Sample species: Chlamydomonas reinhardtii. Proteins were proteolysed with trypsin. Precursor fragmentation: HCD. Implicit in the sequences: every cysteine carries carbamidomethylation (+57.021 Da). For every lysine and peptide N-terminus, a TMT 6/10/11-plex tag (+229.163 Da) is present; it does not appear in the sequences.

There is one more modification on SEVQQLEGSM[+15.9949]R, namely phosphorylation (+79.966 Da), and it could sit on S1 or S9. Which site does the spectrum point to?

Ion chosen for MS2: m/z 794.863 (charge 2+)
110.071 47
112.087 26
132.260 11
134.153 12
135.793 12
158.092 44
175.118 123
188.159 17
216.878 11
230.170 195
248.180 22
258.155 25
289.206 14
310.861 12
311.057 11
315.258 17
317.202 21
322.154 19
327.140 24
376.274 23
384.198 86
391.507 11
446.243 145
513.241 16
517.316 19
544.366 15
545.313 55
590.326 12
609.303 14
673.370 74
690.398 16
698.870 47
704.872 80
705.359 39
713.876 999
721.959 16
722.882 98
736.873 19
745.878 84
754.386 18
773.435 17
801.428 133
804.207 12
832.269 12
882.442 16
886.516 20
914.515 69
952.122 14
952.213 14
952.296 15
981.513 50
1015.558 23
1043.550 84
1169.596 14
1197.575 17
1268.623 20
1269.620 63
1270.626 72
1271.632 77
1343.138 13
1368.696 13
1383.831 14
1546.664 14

b2+ at 446.243, b5+ at 801.428 and b7+ at 1043.550: consistent with S9, not with S1. S9 is the modified position, so the peptide reads SEVQQLEGS[+79.9663]M[+15.9949]R.

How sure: firm
Annotated peaks:
112.087: imm(R-NH3)
158.092: y1-NH3+
175.118: y1+
230.170: intact tag
258.155: y2-CH4SO+
289.206: a1+
317.202: b1+
322.154: y2+
446.243: b2+
517.316: a3+
545.313: b3+
673.370: b4+
745.878: p-H3PO4++
773.435: a5+
801.428: b5+
886.516: a6+
914.515: b6+
1015.558: a7+
1043.550: b7+
1169.596: b9-H3PO4+